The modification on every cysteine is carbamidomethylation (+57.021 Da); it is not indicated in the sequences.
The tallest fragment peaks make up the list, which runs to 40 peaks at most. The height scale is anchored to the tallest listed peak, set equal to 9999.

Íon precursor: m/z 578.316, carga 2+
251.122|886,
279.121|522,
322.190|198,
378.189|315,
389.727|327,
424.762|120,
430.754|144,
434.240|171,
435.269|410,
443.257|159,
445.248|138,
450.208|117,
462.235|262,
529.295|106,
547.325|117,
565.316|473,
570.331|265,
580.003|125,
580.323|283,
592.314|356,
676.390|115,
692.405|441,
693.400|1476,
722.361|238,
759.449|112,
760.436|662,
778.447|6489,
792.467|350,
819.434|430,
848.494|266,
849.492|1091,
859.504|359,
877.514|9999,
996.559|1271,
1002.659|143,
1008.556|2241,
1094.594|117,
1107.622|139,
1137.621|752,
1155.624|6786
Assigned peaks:
* 322.190 = y2+ +FR
* 435.269 = y3+ +I
* 778.447 = y5+ +K[+86.0368]E
* 389.727 = y5++
* 877.514 = y6+ +V
* 1008.556 = y7+ +M
* 279.121 = b2+ +FM
* 378.189 = b3+ +V
* 592.314 = b4+ +K[+86.0368]
* 760.436 = y5-H2O+
* 859.504 = y6-H2O+
* 430.754 = y6-NH3++
* 251.122 = a2+
* 1155.624 = precursor+
* 445.248 = int. MVK[+86.0368]
Plausible peptides:
* FMVK[+86.0368]EIFR - good, 90%
Mods: hydroxyisobutyrylation on K4; Formula: C55H86N12O13S; Theoretical neutral mass: 1154.6158 Da; Matched intensity: 77%; Organism: Mus musculus; Observed mass: 1154.617 Da; Stretches of unproven order: F7-R8

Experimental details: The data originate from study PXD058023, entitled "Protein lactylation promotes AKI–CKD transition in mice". This sample is of Mus musculus origin. The sample: material: kidney. The protease used was trypsin. The instrument was timsTOF Pro. Processing: isotope clusters collapsed and converted to charge 1; other peaks left as measured.